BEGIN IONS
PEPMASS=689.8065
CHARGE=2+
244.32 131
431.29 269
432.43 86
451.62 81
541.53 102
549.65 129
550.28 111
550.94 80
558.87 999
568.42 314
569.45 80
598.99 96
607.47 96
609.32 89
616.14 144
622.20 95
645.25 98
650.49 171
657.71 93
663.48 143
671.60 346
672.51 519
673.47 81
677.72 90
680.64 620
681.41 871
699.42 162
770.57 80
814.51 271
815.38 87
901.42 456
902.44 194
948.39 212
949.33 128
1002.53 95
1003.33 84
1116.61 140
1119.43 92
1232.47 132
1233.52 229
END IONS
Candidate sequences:
1. FDNTSDMHGNIK, probability 99%
PTMs: none
Monoisotopic mass: 1377.5983 Da
Precursor error: +0.1 ppm
Matched intensity: 53%
Cleavages seen: 9 of 11
Observed mass: 1377.598 Da
Order not shown by the fragments: F1-D2, G9-N10
Annotation: y4 = 431.29, y5 +H = 568.42, y6 +M = 699.42, y7 +D = 814.51, y8 +S = 901.42, y9 +T = 1002.53, y10 +N = 1116.61, y10(2+) = 558.87, b8 = 948.39, b10 +GN = 1119.43, b11 +I = 1232.47, y11-H2O(2+) = 607.47, precursor-H2O(2+) = 680.64, y4+i = 432.43, y5+i = 569.45, y7+i = 815.38, y8+i = 902.44, b8+i = 949.33

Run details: The study covers Bathymodiolus thermophilus and Bathymodiolus azoricus. The sample: material: gill tissue. Protease used: trypsin. Fragment masses are of low resolution, good to about 0.5 m/z.